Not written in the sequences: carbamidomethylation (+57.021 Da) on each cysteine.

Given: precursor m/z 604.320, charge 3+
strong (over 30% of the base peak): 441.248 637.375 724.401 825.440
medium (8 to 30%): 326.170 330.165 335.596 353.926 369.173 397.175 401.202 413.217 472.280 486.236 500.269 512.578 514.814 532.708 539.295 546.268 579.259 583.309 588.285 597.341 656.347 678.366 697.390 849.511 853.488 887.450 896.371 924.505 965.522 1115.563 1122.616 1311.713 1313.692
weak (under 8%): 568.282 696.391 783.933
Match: LESAVPVEVYSPVFFK
Certainty: 0.90
Other contenders: nothing close
Formula: C88H131N17O24
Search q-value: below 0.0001
Taxon: Flavobacterium johnsoniae
Fragment ions: [(637.38, "y5"), (724.40, "y6"), (441.25, "y3"), (825.44, "b8"), (887.45, "y7"), (500.27, "b5"), (656.35, "y11^2"), (326.17, "internal PVE"), (1115.56, "y9"), (924.51, "b9"), (1311.71, "y11"), (401.20, "b4"), (330.17, "b3"), (696.39, "b7")]

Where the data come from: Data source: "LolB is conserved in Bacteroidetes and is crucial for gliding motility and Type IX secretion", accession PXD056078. The sample material stems from Flavobacterium johnsoniae. Protein digestion was performed with trypsin. Spectra were acquired on timsTOF Pro.